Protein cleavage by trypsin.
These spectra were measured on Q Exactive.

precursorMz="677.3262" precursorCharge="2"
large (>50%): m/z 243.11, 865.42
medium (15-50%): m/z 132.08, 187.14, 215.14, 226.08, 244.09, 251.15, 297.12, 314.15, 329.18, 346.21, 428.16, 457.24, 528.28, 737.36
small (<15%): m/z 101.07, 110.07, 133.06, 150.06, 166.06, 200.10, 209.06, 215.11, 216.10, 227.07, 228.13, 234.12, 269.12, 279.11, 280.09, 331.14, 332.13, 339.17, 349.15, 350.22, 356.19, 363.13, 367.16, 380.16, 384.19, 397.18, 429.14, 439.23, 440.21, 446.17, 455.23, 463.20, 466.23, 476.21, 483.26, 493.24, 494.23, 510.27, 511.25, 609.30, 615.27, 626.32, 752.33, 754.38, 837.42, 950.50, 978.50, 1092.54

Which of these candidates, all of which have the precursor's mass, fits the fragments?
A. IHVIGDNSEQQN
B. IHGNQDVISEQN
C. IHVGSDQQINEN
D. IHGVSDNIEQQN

Choose C, IHVGSDQQINEN.

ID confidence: near certain
Annotation: 133.06 (y1); 251.15 (b2); 350.22 (b3); 609.30 (b6); 737.36 (b7); 865.42 (b8); 978.50 (b9); 1092.54 (b10); 244.09 (y2-H2O); 837.42 (a8); 950.50 (a9); 356.19 (int QIN); 101.07 (immonium Q); 110.07 (immonium H)